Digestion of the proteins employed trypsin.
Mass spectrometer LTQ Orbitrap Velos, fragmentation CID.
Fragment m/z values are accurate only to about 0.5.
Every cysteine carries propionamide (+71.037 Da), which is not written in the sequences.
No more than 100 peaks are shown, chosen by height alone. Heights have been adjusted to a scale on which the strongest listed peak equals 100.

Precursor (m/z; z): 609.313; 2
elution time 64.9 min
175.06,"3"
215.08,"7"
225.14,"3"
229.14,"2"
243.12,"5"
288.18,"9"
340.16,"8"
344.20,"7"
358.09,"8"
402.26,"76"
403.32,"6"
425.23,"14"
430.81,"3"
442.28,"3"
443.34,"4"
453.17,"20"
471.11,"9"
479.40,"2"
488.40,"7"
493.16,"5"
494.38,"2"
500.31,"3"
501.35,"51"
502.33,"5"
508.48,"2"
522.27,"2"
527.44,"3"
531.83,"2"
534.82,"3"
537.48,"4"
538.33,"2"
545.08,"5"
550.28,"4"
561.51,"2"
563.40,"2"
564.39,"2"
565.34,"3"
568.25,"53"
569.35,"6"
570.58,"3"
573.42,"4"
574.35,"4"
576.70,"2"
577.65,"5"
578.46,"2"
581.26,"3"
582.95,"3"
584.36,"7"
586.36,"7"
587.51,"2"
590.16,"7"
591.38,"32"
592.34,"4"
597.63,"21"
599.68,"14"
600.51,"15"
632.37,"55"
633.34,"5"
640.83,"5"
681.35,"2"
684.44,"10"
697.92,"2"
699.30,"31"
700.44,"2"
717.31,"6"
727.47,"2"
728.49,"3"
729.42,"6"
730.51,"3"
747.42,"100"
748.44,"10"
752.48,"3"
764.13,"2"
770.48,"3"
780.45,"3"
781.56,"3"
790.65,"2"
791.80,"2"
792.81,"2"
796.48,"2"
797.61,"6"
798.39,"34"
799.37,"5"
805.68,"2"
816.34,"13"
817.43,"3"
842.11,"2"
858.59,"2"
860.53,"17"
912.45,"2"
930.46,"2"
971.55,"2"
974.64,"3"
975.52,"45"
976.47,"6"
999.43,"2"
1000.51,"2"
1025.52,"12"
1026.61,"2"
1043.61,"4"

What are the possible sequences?
EIDLDMVNIR
Certainty: 0.99
Lower-ranked matches: none

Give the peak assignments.
175.06 -> y1+, 215.08 -> a2+, 225.14 -> b2-H2O+, 243.12 -> b2+, 288.18 -> y2+, 340.16 -> b3-H2O+, 358.09 -> b3+, 402.26 -> y3+, 403.32 -> y3+ isotope, 443.34 -> a4+, 453.17 -> b4-H2O+, 471.11 -> b4+, 501.35 -> y4+, 502.33 -> y4+ isotope, 568.25 -> b5-H2O+, 569.35 -> b5-H2O+ isotope, 586.36 -> b5+, 587.51 -> b5+ isotope, 600.51 -> parent-H2O++, 632.37 -> y5+, 633.34 -> y5+ isotope, 699.30 -> b6-H2O+, 700.44 -> b6-H2O+ isotope, 717.31 -> b6+, 729.42 -> y6-H2O+, 730.51 -> y6-H2O+ isotope, 747.42 -> y6+, 748.44 -> y6+ isotope, 798.39 -> b7-H2O+, 799.37 -> b7-H2O+ isotope, 816.34 -> b7+, 817.43 -> b7+ isotope, 860.53 -> y7+, 912.45 -> b8-H2O+, 930.46 -> b8+, 975.52 -> y8+, 976.47 -> y8+ isotope, 1025.52 -> b9-H2O+, 1043.61 -> b9+

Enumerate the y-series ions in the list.
y1, y2, y3, y4, y5, y6, y7 and y8.

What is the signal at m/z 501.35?
m/z 501.35 is labelled y4+, which refers to the last 4 residues (VNIR), charge 1+.